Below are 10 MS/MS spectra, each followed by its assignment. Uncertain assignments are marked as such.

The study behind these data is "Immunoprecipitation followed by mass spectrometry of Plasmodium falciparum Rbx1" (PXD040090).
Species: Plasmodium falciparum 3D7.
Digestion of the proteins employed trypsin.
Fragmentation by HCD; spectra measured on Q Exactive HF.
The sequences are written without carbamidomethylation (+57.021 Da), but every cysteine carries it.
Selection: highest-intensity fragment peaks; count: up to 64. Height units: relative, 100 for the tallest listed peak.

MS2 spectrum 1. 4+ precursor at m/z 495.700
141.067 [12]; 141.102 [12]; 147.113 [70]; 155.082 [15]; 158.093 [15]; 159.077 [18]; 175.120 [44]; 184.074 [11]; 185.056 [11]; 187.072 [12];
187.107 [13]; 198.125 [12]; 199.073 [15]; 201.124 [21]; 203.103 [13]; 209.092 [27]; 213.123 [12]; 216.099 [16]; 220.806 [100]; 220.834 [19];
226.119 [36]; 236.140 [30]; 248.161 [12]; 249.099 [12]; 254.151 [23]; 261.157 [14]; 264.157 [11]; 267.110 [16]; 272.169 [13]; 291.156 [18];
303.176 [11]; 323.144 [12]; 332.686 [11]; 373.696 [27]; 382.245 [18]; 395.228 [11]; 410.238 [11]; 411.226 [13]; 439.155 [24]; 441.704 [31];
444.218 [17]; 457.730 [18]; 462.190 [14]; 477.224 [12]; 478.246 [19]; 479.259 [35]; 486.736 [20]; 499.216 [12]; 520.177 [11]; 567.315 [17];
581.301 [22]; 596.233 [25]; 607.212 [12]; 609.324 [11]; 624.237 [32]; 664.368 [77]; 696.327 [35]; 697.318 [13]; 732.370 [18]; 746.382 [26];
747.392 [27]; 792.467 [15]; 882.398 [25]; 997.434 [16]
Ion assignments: y1 +K (147.113); y4 +DRY (581.301); y4²⁺ (291.156); y5 +D (696.327); y7 +GE (882.398); y7²⁺ (441.704); y8 +D (997.434); y8²⁺ (499.216); b3 +NAH (323.144); b6 +EGD (624.237); b6-NH3 (607.212); a2 (158.093); internal HEGD (439.155)
First choice: NAHEGDMNNDGEDDRYK, high
Backbone bonds with an ion: 7 of 16
Stretches of unproven order: N1-H3, E4-D6, M7-N9, G11-E12, D14-Y16

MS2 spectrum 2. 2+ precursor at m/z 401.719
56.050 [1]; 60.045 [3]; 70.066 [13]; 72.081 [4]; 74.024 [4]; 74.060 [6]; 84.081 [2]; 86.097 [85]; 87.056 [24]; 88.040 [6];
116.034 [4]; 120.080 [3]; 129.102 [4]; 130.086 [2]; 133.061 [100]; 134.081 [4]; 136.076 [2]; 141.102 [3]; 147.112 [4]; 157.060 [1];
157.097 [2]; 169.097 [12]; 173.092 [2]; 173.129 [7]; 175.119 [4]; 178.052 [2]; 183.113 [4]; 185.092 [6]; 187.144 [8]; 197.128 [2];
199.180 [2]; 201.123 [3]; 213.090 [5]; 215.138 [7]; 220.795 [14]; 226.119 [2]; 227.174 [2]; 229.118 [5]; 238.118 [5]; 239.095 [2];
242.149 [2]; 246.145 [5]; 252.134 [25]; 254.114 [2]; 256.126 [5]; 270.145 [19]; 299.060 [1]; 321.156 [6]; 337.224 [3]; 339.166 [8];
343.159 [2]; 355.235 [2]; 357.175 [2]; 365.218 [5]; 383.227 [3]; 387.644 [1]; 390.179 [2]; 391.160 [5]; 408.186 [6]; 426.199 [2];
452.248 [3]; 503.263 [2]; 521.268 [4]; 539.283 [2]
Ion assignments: nothing assigned
First choice: no peptide assigned

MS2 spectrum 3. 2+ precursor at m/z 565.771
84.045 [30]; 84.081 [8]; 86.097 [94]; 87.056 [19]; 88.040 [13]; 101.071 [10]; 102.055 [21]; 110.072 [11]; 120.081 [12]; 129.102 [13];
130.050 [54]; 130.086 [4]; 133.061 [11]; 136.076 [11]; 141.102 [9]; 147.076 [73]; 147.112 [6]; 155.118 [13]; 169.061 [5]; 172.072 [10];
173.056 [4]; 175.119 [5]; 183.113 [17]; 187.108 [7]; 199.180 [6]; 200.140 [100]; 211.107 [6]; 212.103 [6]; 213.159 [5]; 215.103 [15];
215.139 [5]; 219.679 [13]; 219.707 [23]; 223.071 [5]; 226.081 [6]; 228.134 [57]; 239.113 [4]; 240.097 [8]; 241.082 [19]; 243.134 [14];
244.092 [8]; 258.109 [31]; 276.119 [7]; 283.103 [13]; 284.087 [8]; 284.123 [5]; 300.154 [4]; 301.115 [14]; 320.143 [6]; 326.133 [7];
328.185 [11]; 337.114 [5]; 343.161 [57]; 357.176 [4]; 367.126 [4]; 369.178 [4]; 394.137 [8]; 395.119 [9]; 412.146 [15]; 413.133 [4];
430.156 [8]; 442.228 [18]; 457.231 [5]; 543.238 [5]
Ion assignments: nothing assigned
First choice: no peptide assigned

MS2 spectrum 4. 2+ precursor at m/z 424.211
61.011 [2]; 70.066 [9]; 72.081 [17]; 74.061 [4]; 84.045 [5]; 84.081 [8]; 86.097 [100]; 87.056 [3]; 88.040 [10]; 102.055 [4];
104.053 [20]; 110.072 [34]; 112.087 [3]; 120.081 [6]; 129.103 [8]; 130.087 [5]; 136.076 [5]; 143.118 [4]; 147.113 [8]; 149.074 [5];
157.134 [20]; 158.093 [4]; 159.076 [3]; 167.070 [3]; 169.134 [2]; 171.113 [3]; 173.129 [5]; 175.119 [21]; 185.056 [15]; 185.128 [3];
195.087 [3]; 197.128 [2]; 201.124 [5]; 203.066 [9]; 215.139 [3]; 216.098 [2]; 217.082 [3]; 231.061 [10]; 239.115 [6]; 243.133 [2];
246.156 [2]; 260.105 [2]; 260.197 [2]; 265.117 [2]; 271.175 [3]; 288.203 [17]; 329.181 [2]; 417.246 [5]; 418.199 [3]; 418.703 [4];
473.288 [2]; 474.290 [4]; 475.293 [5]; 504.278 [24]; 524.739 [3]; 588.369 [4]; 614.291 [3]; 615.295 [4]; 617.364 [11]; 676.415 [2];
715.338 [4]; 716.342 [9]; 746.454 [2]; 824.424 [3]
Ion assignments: y1 +R (175.119); y2 +I (288.203); y3 +E (417.246); y4 +S (504.278); y5 +L (617.364); b2 +DD (231.061); y1-NH3 (158.093); y2-NH3 (271.175); a1 (88.040); a2 (203.066); internal LS-CO (173.129); internal LS (201.124); internal EI-CO (215.139); internal SE (217.082); internal EI (243.133); imm(E-H2O) (84.045); imm(L/I) (86.097); imm(E) (102.055); imm(R-NH3) (112.087)
First choice: DDLSEIR, high
Backbone bonds with an ion: 5 of 6
Stretches of unproven order: none

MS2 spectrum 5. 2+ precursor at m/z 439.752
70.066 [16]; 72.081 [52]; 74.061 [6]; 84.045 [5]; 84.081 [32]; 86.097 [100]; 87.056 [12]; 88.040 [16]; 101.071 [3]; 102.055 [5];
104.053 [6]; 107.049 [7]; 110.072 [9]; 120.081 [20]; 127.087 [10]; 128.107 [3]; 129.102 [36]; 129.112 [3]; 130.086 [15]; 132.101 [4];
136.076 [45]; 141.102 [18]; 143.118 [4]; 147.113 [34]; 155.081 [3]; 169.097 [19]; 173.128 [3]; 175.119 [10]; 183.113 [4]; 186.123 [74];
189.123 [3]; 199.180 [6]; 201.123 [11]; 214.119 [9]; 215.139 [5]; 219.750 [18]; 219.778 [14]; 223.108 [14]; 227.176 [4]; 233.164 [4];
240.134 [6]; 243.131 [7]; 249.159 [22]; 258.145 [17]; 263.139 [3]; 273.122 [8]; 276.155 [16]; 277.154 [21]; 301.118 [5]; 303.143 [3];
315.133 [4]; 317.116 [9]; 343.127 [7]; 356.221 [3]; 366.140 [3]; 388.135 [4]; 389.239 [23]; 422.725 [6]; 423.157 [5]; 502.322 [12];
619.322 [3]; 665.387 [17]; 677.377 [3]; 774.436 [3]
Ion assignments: y1 +K (147.113); y2 +E (276.155); y3 +L (389.239); y4 +I (502.322); y5 +Y (665.387); b2 +NV (214.119); y1-H2O (129.102); y1-NH3 (130.086); y2-H2O (258.145); a1 (87.056); a2 (186.123); internal IL-CO (199.180); internal LE-CO (215.139); internal IL (227.176); internal LE (243.131); internal YI-CO (249.159); internal VY (263.139); internal YI (277.154); imm(V) (72.081); imm(E-H2O) (84.045); imm(K-NH3) (84.081); imm(L/I) (86.097); imm(E) (102.055); imm(Y) (136.076)
First choice: NVYILEK, high
Backbone bonds with an ion: 5 of 6
Stretches of unproven order: N1-V2

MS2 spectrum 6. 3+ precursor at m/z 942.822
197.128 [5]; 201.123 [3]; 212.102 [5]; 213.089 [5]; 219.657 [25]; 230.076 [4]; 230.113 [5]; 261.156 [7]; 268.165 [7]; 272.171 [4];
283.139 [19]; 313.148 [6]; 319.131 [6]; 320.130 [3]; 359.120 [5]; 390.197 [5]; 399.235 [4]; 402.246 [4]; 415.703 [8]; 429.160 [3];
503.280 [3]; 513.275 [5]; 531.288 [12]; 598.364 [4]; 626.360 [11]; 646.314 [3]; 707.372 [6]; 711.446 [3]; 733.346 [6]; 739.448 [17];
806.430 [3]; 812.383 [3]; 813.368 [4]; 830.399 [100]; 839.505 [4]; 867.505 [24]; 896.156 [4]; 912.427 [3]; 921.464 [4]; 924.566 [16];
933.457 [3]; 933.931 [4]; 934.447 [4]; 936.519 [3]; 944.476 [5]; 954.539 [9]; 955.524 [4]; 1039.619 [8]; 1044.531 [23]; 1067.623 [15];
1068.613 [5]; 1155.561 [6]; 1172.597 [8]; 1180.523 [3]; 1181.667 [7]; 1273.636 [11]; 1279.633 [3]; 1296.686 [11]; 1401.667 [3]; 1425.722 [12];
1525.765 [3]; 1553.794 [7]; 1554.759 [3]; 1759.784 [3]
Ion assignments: nothing assigned
First choice: no reliable match

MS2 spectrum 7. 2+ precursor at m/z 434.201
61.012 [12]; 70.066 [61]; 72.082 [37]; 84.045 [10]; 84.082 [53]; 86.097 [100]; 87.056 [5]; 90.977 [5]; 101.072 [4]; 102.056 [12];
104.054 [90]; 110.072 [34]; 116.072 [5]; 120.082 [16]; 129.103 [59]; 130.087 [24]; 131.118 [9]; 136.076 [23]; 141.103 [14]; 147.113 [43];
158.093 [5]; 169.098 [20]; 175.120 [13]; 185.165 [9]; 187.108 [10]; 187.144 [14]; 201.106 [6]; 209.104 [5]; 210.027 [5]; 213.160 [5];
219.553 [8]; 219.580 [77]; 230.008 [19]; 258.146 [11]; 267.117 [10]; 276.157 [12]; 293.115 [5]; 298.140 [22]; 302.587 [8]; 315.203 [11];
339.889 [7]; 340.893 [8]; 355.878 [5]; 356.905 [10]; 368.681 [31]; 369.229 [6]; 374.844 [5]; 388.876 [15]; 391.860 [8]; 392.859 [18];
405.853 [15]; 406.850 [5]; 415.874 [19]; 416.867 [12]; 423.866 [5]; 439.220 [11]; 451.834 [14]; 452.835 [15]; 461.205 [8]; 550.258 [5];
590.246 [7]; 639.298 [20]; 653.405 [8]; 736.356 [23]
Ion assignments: y1 +K (147.113); y2 +E (276.157); y3 +Y (439.220); y5 +AE (639.298); y6 +P (736.356); y6²⁺ (368.681); y1-H2O (129.103); y1-NH3 (130.087); y2-H2O (258.146); y4-H2O (550.258); a2 (201.106); internal PAE (298.140); internal PAEY (461.205); internal PAEYE (590.246); imm(P) (70.066); imm(E-H2O) (84.045); imm(K-NH3) (84.082); imm(E) (102.056); imm(M) (104.054); imm(Y) (136.076)
First choice: MPAEYEK, high
Backbone bonds with an ion: 5 of 6
Stretches of unproven order: A3-E4

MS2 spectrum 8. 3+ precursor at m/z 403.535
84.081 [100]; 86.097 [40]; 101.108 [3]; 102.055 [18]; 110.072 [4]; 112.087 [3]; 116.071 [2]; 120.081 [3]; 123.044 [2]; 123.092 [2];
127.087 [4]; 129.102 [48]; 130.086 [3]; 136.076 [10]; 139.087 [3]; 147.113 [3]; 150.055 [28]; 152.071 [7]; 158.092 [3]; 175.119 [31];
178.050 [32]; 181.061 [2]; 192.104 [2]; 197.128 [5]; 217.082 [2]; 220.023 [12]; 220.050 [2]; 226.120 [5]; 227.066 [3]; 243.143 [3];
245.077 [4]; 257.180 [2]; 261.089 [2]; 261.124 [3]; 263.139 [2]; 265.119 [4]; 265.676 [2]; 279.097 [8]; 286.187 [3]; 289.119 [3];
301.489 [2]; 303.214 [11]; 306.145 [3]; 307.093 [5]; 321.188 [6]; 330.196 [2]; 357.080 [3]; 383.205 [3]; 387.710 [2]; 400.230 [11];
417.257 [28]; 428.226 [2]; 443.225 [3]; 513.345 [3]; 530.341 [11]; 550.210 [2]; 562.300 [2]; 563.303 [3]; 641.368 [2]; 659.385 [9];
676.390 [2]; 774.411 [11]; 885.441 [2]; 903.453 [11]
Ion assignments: y1 +R (175.119); y2 +K (303.214); y3 +N (417.257); y4 +I (530.341); y4²⁺ (265.676); y5 +E (659.385); y5²⁺ (330.196); b2 +KN (243.143); b4 +M(+15.99)C (550.210); y1-NH3 (158.092); y2-NH3 (286.187); y3-NH3 (400.230); y5-H2O (641.368); y5-H2O²⁺ (321.188); b2-NH3 (226.120); a1 (101.108); imm(K-NH3) (84.081); imm(L/I) (86.097); imm(E) (102.055); imm(R-NH3) (112.087)
First choice: KNM(+15.99)CEINKR, low; alternatively KNM(+15.99)ECINKR, very low
The peaks leave doubt about the order of one residue pair.

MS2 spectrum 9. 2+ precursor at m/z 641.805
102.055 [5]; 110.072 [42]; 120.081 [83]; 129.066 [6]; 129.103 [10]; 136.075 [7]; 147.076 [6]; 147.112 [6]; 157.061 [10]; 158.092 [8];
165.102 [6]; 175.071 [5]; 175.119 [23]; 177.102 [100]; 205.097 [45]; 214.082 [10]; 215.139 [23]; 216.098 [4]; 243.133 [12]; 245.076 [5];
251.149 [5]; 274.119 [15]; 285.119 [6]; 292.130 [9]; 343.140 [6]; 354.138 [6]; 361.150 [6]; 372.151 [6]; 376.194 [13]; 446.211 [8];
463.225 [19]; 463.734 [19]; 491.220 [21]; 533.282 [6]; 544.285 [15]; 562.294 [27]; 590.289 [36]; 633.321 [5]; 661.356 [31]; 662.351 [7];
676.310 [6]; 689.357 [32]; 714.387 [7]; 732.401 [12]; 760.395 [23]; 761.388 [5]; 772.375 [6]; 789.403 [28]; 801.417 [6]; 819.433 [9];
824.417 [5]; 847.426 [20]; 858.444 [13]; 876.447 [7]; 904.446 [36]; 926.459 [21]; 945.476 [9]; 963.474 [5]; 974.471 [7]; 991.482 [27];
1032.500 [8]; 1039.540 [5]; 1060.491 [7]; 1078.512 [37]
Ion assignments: nothing assigned
First choice: no reliable match

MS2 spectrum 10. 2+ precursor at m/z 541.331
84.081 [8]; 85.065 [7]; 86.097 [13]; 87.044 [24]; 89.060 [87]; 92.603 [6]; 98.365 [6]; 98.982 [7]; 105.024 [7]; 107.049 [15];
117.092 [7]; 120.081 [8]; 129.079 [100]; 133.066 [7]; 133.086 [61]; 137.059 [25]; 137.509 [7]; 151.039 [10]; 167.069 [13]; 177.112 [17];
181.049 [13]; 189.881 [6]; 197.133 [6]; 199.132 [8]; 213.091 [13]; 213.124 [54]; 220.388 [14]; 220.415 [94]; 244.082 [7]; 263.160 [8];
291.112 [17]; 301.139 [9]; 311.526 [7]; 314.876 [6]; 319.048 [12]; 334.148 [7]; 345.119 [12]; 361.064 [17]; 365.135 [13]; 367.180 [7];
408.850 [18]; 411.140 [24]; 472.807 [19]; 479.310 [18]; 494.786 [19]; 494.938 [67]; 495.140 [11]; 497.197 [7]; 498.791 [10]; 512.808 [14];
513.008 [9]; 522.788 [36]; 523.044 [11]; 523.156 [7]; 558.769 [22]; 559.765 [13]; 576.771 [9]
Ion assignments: nothing assigned
First choice: unassigned